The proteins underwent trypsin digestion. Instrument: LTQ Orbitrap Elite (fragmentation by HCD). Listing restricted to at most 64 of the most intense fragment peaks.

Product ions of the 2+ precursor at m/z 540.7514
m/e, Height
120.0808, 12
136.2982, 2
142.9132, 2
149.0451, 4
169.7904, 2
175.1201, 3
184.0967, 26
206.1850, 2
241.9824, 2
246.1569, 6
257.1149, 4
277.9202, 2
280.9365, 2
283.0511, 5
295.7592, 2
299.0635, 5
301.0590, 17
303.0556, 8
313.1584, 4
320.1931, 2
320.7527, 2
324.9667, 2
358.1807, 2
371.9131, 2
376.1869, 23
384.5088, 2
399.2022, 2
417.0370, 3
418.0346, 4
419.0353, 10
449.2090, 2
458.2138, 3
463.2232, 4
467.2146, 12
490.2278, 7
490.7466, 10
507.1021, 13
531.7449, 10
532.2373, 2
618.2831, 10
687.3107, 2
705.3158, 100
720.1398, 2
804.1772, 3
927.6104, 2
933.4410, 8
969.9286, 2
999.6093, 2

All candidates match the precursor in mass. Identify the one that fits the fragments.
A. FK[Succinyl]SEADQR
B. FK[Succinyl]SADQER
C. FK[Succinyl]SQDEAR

C
Count the b and y ions that match: 7 for A, 7 for B and 9 for C.

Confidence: confident, 99%
Interpreted peaks: immonium F 120.0808; y1 175.1201; y2 246.1569; b2-H2O 358.1807; b2 376.1869; y7-H2O++ 458.2138; b3 463.2232; y7++ 467.2146; y4 490.2278; prec-H2O++ 531.7449; prec-NH3++ 532.2373; y5 618.2831; y6-H2O 687.3107; y6 705.3158; y7 933.4410